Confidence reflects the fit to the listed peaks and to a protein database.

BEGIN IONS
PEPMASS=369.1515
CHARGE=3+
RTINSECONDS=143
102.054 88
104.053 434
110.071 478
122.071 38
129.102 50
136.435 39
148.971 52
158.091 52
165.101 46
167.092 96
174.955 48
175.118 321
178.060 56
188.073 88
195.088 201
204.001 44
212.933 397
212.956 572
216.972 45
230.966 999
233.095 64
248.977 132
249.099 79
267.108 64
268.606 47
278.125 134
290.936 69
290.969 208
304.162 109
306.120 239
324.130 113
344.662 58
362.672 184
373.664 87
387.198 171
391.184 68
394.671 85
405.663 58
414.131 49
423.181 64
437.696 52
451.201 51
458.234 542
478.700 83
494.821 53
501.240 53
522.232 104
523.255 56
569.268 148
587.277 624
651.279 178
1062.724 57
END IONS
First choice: MEGHEAM(+15.99)ER (0.99)
Modifications: oxidation on M7
Elemental formula: C42H68N14O17S2
Calculated mass: 1104.4328 Da
Precursor error: -0.1 ppm
Explained intensity: 49%
Bonds covered: 7 of 8
Precursor neutral mass: 1104.433 Da
Ion assignments: 175.118 (y1); 304.162 (y2); 451.201 (y3); 522.232 (y4); 651.279 (y5); 394.671 (y6++); 423.181 (y7++); 158.091 (y1-NH3); 387.198 (y3-CH4SO); 458.234 (y4-CH4SO); 587.277 (y5-CH4SO); 362.672 (y6-CH4SO++); 391.184 (y7-CH4SO++); 478.700 (y8-H2O++); 233.095 (a2); 306.120 (internal EGH-H2O); 324.130 (internal EGH); 102.054 (immonium E); 104.053 (immonium M); 110.071 (immonium H)

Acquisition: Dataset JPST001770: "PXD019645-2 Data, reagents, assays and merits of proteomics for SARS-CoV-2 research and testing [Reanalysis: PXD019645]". The digesting enzyme was trypsin. These spectra were measured on Orbitrap Fusion Lumos.